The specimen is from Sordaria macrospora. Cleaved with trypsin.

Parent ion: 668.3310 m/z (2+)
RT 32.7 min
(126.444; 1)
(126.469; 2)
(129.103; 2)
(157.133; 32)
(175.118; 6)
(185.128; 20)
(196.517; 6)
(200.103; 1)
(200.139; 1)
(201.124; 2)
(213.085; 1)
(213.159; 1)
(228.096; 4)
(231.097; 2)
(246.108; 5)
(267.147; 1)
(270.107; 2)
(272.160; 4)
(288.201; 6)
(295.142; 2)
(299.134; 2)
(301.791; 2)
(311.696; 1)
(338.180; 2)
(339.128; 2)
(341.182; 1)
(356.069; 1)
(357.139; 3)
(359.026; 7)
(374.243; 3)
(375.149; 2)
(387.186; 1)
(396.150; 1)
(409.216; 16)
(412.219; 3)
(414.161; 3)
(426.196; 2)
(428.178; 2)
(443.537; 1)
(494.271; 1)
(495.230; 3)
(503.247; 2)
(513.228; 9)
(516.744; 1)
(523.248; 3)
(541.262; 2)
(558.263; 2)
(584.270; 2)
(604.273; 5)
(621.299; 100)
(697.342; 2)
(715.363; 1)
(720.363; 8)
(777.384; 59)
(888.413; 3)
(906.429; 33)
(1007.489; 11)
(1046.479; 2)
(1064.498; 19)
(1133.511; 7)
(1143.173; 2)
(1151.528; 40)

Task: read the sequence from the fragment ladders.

Precursor at m/z 668.3310 and 2+, hence neutral mass 1334.647 Da.

y fragments, read from the C-terminus, starting with one water and one proton (19.018):
y1 175.118: +156.100 = R
y2 338.180: +163.062 = Y
y3 409.216: +71.036 = A
y5 621.299: +212.083 = possibly D + P
y6 720.363: +99.064 = V
y7 777.384: +57.021 = G
y8 906.429: +129.045 = E
y9 1007.489: +101.060 = T
y10 1064.498: +57.009 = G
y11 1151.528: +87.030 = S
Delta (MH+ - last y): 184.13 = possibly A + L/I

The b ladder begins at 1.007 (a proton) and is read from the N-terminus:
b2 185.128: +184.121 = possibly A + L/I
b3 272.160: +87.032 = S
b? 715.363: +443.203 = an unassigned stretch

Together the steps give [184.121 Da]SGTEGV[212.083 Da]AYR, with each open stretch written as its mass.

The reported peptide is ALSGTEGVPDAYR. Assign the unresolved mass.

- AL: calculated 184.121, observed 184.121
- PD: calculated 212.080, observed 212.083
Total: 1334.647 Da calculated, 1334.647 Da from the precursor.

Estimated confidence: almost certain
Ion assignments:
* 157.13 = a2+
* 175.12 = y1+
* 185.13 = b2+
* 201.12 = LS internal
* 213.09 = PD internal
* 228.10 = SGT-H2O internal
* 231.10 = TE internal
* 246.11 = SGT internal
* 272.16 = b3+
* 338.18 = y2+
* 375.15 = SGTE internal
* 387.19 = TEGV internal
* 409.22 = y3+
* 412.22 = b5-H2O+
* 495.23 = y9-H2O++
* 541.26 = b6-H2O+
* 604.27 = y5-NH3+
* 621.30 = y5+
* 697.34 = b8-H2O+
* 715.36 = b8+
* 720.36 = y6+
* 777.38 = y7+
* 888.41 = y8-H2O+
* 906.43 = y8+
* 1007.49 = y9+
* 1046.48 = y10-H2O+
* 1064.50 = y10+
* 1133.51 = y11-H2O+
* 1151.53 = y11+